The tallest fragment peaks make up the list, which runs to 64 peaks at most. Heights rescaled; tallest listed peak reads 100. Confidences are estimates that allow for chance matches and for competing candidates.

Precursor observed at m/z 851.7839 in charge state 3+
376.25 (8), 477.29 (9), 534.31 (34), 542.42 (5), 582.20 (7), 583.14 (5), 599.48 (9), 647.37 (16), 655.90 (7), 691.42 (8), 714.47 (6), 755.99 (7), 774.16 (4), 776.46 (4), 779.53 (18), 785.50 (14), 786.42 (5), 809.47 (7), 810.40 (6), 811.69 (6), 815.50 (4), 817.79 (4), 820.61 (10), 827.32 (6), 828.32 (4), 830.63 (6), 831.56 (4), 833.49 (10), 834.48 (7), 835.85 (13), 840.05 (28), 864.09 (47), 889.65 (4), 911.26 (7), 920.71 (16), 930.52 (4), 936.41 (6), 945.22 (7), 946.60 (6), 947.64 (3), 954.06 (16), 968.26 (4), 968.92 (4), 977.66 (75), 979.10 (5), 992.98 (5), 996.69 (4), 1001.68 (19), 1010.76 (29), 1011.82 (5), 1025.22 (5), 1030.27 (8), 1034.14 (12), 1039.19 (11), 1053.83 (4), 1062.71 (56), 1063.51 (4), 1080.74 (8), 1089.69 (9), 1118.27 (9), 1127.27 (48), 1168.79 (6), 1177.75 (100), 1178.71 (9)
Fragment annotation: y1+ +K[+229.1629] = 376.25, y2+ +T = 477.29, y3+ +G = 534.31, y4+ +I = 647.37, y5+ +E = 776.46, y6+ +G = 833.49, y7+ +L = 946.60, y9++ +NH = 599.48, y11++ +AL = 691.42, y12++ +E = 755.99, y13++ +E = 820.61, y14++ +S = 864.09, y15++ +I = 920.71, y16++ +N = 977.66, y17++ +I = 1034.14, y18++ +G = 1062.71, y19++ +E = 1127.27, y20++ +T = 1177.75, y20+++ = 785.50, b7+ = 714.47, b8+ +I = 827.32, b17++ = 889.65, b18++ +E = 954.06, b19++ +I = 1010.76, b20++ +G = 1039.19, b21++ +T = 1089.69, y6-H2O+ = 815.50, y19-H2O++ = 1118.27, b8-H2O+ = 809.47, b19-H2O++ = 1001.68, b8+ iso1 = 828.32, y6+ iso1 = 834.48, y7+ iso1 = 947.64
Top candidate: AQTEGINISEEALNHLGEIGTK[+229.1629]
Reliability: 0.99
Lower-ranked matches: -
Formula: C106[13C]4H182N29[15N]O39
Theoretical neutral mass: 2552.3285 Da
Protein match: RuvB-like 1 (RUVBL1, Q9Y265)
Position in protein: 379-400
Organism: Homo sapiens

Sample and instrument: Species sampled: Homo sapiens. Conditions of this sample: strain: SH-SY5Y; material: cell lysate; extract: streptavidin enrichment of probe-labelled proteins. Digest: trypsin. Acquisition: CID on Orbitrap Fusion Lumos. Fragment m/z values are accurate only to about 0.5.